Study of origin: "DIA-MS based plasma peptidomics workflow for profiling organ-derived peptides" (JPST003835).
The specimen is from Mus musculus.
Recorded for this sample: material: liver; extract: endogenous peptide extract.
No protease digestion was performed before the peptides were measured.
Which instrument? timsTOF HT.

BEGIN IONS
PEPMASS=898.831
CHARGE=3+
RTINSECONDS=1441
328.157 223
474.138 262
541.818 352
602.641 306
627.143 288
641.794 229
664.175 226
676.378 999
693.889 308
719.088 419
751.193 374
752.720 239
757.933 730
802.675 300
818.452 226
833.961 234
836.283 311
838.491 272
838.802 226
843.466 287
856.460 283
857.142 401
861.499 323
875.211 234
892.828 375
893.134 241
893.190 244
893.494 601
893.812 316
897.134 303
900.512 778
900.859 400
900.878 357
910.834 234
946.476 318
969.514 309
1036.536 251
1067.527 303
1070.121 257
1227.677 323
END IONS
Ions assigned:
676.378,y5
861.499,y7 +GK
693.889,b11++
757.933,b12++ +K
843.466,b14-NH3++
892.828,precursor-H2O+++
893.134,precursor-NH3+++
Best hit: KNWQNVRALYIKSTMGKPQRLY
Confidence: low, 60%